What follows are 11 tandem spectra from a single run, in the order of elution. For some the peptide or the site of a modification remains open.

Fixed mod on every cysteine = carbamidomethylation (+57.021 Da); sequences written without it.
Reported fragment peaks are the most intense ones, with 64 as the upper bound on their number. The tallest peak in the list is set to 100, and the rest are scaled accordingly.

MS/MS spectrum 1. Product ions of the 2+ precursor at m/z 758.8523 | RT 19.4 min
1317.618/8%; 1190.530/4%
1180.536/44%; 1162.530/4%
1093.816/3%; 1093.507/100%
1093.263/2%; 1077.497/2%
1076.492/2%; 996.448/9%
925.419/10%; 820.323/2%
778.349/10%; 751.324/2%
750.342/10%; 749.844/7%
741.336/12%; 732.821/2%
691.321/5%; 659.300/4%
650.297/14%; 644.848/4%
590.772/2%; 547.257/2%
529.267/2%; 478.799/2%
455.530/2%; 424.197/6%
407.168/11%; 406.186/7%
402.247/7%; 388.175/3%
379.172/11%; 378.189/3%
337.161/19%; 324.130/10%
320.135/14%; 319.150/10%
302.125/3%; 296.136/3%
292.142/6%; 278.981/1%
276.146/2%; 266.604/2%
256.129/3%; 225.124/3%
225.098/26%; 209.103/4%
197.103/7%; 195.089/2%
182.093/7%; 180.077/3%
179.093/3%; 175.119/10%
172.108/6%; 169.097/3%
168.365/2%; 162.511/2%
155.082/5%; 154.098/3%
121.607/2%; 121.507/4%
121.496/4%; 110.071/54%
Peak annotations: 175.119 (y1) | 402.247 (y3) | 691.321 (y5) | 778.349 (y6) | 925.419 (y7) | 996.448 (y8) | 1093.507 (y9) | 547.257 (y9++) | 1180.536 (y10) | 590.772 (y10++) | 659.300 (y11++) | 337.161 (b3) | 424.197 (b4) | 1076.492 (y9-NH3) | 1162.530 (y10-H2O) | 650.297 (y11-H2O++) | 182.093 (b2-H2O) | 319.150 (b3-H2O) | 320.135 (b3-NH3) | 406.186 (b4-H2O) | 407.168 (b4-NH3) | 172.108 (a2) | 749.844 (p-H2O++) | 750.342 (p-NH3++) | 169.097 (internal-PA) | 197.103 (internal-HS-CO) | 209.103 (internal-AH) | 225.098 (internal-HS) | 256.129 (internal-SPA) | 296.136 (internal-AHS) | 110.071 (imm(H)) | 1077.497 (y9-NH3 M+1)
First choice: QAHSPAFSCEQVR (confident)
Protein match: Monocyte differentiation antigen CD14 (CD14, P08571); Protein positions: 179-191; Protein's organism: Homo sapiens

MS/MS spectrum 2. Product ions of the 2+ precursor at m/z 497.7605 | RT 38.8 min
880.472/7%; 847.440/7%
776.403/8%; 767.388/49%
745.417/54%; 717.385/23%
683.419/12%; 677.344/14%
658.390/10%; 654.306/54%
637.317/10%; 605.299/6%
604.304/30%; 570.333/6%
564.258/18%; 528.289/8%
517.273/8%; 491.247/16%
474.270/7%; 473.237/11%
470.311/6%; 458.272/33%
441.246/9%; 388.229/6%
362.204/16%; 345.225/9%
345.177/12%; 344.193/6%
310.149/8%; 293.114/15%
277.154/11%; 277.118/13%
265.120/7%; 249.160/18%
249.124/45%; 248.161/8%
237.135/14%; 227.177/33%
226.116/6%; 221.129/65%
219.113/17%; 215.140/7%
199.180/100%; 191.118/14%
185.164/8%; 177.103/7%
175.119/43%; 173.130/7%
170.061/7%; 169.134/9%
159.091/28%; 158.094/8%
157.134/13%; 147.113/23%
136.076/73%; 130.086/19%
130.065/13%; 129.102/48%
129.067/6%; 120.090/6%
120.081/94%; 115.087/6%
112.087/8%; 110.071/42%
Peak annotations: 175.119 (y1) | 564.258 (y5) | 677.344 (y6) | 776.403 (y7) | 847.440 (y8) | 219.113 (b2) | 158.094 (y1-NH3) | 191.118 (a2) | 112.087 (imm(R-NH3)) | 120.081 (imm(F))
First choice: FAVLASCAR (likely)

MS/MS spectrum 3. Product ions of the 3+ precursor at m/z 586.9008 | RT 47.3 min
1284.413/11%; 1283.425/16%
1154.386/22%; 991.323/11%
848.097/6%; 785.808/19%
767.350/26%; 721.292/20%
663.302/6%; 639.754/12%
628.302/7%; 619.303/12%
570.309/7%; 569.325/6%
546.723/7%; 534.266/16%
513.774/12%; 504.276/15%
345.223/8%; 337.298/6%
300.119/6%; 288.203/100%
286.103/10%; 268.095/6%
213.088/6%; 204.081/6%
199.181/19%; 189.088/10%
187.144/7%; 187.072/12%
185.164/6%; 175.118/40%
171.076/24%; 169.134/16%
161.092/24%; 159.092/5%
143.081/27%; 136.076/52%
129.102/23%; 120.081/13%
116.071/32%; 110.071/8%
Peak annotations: 175.118 (y1) | 288.203 (y2) | 504.276 (y4) | 619.303 (y5) | 639.754 (y11++) | 721.292 (y12++) | 785.808 (y13++) | 189.088 (b2) | 171.076 (b2-H2O) | 300.119 (b3-H2O) | 161.092 (a2) | 136.076 (imm(Y))
First choice: STEYGEGYACDTDLR with a sodium ion in place of a proton (+21.982 Da); the site is not settled (probable)
Protein match: Uromodulin (UMOD, P07911); Protein positions: 186-200; Protein's organism: Homo sapiens

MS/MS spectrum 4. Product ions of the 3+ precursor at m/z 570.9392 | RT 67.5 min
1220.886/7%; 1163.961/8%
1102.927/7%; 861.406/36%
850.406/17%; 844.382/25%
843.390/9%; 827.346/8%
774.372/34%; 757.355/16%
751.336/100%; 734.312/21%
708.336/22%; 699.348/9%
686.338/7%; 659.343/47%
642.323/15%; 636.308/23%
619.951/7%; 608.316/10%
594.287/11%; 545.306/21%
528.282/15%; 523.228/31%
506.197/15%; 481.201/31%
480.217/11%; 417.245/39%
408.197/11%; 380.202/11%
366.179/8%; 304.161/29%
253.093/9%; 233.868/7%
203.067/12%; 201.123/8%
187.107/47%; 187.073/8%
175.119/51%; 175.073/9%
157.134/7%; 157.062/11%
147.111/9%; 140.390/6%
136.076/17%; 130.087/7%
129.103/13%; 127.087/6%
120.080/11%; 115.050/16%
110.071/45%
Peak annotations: 175.119 (y1) | 304.161 (y2) | 417.245 (y3) | 545.306 (y4) | 659.343 (y5) | 774.372 (y6) | 861.406 (y7) | 408.197 (b3) | 523.228 (b4) | 636.308 (b5) | 751.336 (b6) | 850.406 (b7) | 528.282 (y4-NH3) | 642.323 (y5-NH3) | 757.355 (y6-NH3) | 843.390 (y7-H2O) | 844.382 (y7-NH3) | 506.197 (b4-NH3) | 734.312 (b6-NH3) | 380.202 (a3) | 608.316 (a5) | 175.073 (internal-SD-CO) | 187.107 (internal-VS) | 203.067 (internal-SD) | 253.093 (internal-HD) | 366.179 (internal-LHD) | 481.201 (internal-HDLD) | 110.071 (imm(H))
First choice: [Carbamyl]-NLHDLDVSDNQLER (likely)

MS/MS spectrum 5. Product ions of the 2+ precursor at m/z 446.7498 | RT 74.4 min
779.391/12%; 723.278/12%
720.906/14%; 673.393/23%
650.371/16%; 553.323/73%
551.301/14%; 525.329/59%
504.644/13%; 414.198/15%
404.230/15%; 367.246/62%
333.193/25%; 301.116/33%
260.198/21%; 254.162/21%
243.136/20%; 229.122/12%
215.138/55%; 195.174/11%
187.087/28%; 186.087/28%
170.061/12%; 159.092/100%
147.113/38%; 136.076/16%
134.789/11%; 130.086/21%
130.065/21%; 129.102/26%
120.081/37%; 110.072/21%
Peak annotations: 147.113 (y1) | 333.193 (y2) | 404.230 (y3) | 551.301 (y4) | 650.371 (y5) | 243.136 (b2) | 129.102 (y1-H2O) | 130.086 (y1-NH3) | 215.138 (a2) | 120.081 (imm(F)) | 159.092 (imm(W))
First choice: LEVFAWK (confident)
Protein match: S-methylmethionine--homocysteine S-methyltransferase BHMT2 (BHMT2, Q9H2M3); Protein positions: 136-142; Protein's organism: Homo sapiens

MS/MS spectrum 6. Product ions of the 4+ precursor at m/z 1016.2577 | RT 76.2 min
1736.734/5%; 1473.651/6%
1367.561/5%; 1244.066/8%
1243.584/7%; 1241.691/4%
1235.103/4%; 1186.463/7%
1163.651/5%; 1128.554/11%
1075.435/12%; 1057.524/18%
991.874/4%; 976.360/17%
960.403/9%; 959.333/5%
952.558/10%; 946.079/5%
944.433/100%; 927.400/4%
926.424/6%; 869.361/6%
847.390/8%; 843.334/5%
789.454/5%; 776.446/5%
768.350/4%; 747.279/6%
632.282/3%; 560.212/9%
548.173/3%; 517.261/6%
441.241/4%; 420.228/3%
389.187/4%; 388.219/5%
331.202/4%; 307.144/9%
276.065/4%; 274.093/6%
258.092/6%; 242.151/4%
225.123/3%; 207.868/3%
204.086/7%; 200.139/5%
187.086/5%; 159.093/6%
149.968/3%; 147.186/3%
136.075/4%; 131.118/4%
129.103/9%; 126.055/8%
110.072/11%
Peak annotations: 307.144 (y2) | 420.228 (y3) | 960.403 (y8) | 1075.435 (y9) | 1736.734 (y14) | 1243.584 (y22++) | 242.151 (b2) | 1241.691 (b12) | 1163.651 (b23++) | 129.103 (y1-H2O) | 1186.463 (y10-NH3) | 225.123 (b2-NH3) | 110.072 (imm(H)) | 136.075 (imm(Y))
First choice: LQGSMLKPSSLVVVHPLAKPGADPCLYQN[Deamidated]GGCEHICK (possible)

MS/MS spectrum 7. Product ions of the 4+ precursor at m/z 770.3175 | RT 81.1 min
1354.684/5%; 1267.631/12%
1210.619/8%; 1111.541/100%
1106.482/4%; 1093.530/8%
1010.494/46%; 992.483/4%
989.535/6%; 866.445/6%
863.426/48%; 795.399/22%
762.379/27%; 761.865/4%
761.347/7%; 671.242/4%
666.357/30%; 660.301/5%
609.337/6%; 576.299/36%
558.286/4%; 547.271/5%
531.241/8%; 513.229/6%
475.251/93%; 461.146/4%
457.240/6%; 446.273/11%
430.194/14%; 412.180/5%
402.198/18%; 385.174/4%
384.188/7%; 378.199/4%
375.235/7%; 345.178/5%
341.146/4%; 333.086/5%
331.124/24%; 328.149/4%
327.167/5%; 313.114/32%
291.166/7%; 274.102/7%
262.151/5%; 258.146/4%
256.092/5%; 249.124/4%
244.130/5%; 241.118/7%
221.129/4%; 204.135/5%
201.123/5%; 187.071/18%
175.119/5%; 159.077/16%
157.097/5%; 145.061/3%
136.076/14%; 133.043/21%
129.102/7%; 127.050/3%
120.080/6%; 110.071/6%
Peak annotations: 175.119 (y1) | 262.151 (y2) | 375.235 (y3) | 446.273 (y4) | 609.337 (y5) | 666.357 (y6) | 795.399 (y7) | 866.445 (y8) | 1106.482 (y19++) | 333.086 (b3) | 145.061 (a2) | 110.071 (imm(H)) | 133.043 (imm(C(cam))) | 136.076 (imm(Y))
First choice: GN[Deamidated]CSSTVCGQDLQSHLCM[Oxidation]CAEGYALSR (probable)
Protein match: Pro-epidermal growth factor (EGF, P01133); Protein positions: 323-349; Protein's organism: Homo sapiens

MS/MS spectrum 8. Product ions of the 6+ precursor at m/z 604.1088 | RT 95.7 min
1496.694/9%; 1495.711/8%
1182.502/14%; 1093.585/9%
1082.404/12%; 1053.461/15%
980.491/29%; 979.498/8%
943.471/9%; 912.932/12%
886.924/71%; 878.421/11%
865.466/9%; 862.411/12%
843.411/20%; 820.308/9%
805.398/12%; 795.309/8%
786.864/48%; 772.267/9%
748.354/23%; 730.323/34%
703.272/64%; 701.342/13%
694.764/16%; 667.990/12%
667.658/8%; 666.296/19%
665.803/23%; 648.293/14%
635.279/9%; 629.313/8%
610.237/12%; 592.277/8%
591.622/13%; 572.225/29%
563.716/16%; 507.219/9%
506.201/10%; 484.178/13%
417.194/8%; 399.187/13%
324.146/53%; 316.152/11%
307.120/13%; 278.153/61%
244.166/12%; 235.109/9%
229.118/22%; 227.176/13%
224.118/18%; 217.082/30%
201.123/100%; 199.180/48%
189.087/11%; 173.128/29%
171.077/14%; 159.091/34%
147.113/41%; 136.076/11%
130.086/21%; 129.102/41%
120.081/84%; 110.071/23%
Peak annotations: 147.113 (y1) | 278.153 (y2) | 507.219 (y4) | 635.279 (y6) | 795.309 (y7) | 665.803 (y11++) | 730.323 (y12++) | 786.864 (y13++) | 843.411 (y14++) | 886.924 (y15++) | 591.622 (y15+++) | 943.471 (y16++) | 629.313 (y16+++) | 667.658 (y17+++) | 701.342 (y18+++) | 324.146 (b2) | 484.178 (b3) | 772.267 (b5) | 572.225 (b8++) | 703.272 (b10++) | 129.102 (y1-H2O) | 130.086 (y1-NH3) | 878.421 (y15-NH3++) | 1495.711 (y25-H2O++) | 506.201 (b7-NH3++) | 563.716 (b8-NH3++) | 694.764 (b10-NH3++) | 173.128 (internal-IS-CO) | 189.087 (internal-TD-CO) | 199.180 (internal-LL-CO) | 201.123 (internal-IS) | 217.082 (internal-TD) | 227.176 (internal-LL) | 229.118 (internal-N[Deamidated]I) | 316.152 (internal-DIS) | 417.194 (internal-QCK) | 110.071 (imm(H)) | 120.081 (imm(F)) | 159.091 (imm(W)) | 667.990 (y17+++ M+1)
First choice: WHCQCKQDFN[Deamidated]ITDISLLEHRLECGANDMK (probable)
Protein match: Uromodulin (UMOD, P07911); Protein positions: 313-341; Protein's organism: Homo sapiens

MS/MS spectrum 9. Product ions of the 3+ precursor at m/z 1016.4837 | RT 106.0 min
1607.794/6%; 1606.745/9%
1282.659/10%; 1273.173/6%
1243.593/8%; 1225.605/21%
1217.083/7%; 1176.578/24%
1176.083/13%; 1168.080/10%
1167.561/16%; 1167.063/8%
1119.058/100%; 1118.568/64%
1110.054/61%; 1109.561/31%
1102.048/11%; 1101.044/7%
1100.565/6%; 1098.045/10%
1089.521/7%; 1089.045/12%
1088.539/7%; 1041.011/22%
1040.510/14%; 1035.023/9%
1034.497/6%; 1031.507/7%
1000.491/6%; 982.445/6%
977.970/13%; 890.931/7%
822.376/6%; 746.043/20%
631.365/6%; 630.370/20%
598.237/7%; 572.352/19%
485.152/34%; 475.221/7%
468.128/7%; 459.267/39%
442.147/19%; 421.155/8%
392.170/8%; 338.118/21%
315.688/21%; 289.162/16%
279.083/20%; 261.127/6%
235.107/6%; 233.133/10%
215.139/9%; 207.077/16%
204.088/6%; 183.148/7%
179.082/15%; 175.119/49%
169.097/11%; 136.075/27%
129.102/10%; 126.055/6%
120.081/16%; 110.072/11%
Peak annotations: 175.119 (y1) | 630.370 (y5) | 315.688 (y5++) | 890.931 (y16++) | 977.970 (y18++) | 1118.568 (y21++) | 1176.083 (y22++) | 1225.605 (y23++) | 207.077 (b1) | 338.118 (b2) | 485.152 (b3) | 598.237 (b4) | 1109.561 (y21-H2O++) | 1110.054 (y21-NH3++) | 1167.063 (y22-H2O++) | 1167.561 (y22-NH3++) | 1217.083 (y23-NH3++) | 421.155 (b3-CH4SO) | 179.082 (a1) | 169.097 (internal-PA) | 233.133 (internal-M[Oxidation]I-CO) | 261.127 (internal-M[Oxidation]I) | 279.083 (internal-MM[Oxidation]) | 392.170 (internal-MM[Oxidation]I) | 475.221 (internal-M[Oxidation]IVD) | 136.075 (imm(Y)) | 1176.578 (y22++ M+1)
First choice: [Carbamyl]-YMM[Oxidation]IVDPAISSSGPAGSYRPYDEGLRR (possible)

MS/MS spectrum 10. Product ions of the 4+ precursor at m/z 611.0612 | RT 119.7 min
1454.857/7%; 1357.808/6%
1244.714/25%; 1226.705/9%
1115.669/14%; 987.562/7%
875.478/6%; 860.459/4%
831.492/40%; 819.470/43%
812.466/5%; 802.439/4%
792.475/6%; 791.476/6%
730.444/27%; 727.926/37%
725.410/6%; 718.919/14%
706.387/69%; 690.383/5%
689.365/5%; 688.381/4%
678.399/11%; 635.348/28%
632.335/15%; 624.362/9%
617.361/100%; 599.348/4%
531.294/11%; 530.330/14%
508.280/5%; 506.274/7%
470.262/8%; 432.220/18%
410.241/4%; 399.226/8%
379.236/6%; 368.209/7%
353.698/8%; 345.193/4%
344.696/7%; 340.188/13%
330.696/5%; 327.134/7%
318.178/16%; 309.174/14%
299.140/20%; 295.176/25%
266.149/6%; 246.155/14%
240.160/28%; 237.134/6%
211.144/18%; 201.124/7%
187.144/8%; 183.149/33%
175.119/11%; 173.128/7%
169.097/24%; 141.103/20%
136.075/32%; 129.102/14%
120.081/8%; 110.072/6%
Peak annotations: 432.220 (y4) | 531.294 (y5) | 266.149 (y5++) | 632.335 (y6) | 860.459 (y8) | 327.134 (b2) | 129.102 (y1-H2O) | 299.140 (a2) | 136.075 (imm(Y))
First choice: YYNTIDDLKDQIVDLTVGNNK (probable)
Protein match: Keratin, type I cytoskeletal 9 (KRT9, P35527); Protein positions: 204-224; Protein's organism: Homo sapiens

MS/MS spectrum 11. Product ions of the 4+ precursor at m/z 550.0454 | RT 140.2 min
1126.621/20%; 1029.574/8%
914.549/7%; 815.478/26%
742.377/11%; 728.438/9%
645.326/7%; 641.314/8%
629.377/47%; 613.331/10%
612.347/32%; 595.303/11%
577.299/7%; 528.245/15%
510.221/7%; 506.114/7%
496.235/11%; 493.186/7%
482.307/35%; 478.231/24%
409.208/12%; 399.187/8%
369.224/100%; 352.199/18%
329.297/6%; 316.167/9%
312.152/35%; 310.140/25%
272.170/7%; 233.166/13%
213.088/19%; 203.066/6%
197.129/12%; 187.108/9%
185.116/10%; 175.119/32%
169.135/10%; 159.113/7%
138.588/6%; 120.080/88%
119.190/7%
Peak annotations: 175.119 (y1) | 272.170 (y2) | 369.224 (y3) | 185.116 (y3++) | 482.307 (y4) | 629.377 (y5) | 728.438 (y6) | 815.478 (y7) | 914.549 (y8) | 1029.574 (y9) | 1126.621 (y10) | 612.347 (y11++) | 187.108 (b2) | 645.326 (b6) | 352.199 (y3-NH3) | 316.167 (b3-H2O) | 159.113 (a2) | 169.135 (internal-PV-CO) | 197.129 (internal-PV) | 203.066 (internal-DS) | 213.088 (internal-PN[Deamidated]) | 310.140 (internal-PPN[Deamidated]) | 399.187 (internal-PVDS) | 409.208 (internal-PPN[Deamidated]V) | 641.314 (internal-PVDSEL) | 120.080 (imm(F))
First choice: VSFPVDSELPPN[Deamidated]VSVFIPPR (confident)

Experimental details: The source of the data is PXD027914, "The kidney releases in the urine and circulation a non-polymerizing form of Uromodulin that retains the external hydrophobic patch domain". Biological source: Homo sapiens. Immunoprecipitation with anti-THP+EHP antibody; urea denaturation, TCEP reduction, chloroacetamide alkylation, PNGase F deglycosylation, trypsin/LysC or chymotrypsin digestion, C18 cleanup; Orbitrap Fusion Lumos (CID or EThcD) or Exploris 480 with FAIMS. Recorded for this sample: material: urine; method: Orbitrap Exploris 480, FAIMS 3 compensation voltages, 180 min gradient. The peptides come from proteins digested with trypsin. Peptide fragmentation: HCD.